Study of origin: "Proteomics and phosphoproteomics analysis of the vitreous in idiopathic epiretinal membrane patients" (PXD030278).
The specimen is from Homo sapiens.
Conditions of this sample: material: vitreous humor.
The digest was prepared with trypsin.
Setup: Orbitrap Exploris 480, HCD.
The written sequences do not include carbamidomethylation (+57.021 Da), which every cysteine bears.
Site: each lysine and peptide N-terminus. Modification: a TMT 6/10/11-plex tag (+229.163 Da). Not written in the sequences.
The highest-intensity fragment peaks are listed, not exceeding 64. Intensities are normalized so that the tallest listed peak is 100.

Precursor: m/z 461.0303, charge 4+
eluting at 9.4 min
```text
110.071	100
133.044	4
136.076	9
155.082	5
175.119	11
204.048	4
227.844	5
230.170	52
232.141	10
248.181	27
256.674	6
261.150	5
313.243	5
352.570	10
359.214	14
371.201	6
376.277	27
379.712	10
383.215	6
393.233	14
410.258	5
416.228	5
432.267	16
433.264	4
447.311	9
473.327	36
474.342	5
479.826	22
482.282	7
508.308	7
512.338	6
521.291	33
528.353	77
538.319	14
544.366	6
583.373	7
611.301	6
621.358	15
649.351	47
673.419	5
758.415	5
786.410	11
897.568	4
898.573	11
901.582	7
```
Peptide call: YQQHPGKAPK
Confidence in the match: very strong, 99%
Modified residues: only the fixed ones
Molecular formula: C76[13C]12H140N19[15N]3O20
Monoisotopic mass: 1840.0928 Da
Intensity explained: 69%
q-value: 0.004
Neutral mass: 1840.092 Da
Identified fragments: 110.07 [immonium H] | 136.08 [immonium Y] | 155.08 [internal-PG] | 230.17 [whole tag] | 352.57 [y6+++] | 376.28 [y1] | 393.23 [b1] | 473.33 [y2] | 479.83 [y5++] | 512.34 [internal-PGK] | 521.29 [b2] | 528.35 [y6++] | 544.37 [y3] | 583.37 [internal-PGKA] | 621.36 [a3] | 649.35 [b3] | 758.42 [a4] | 786.41 [b4]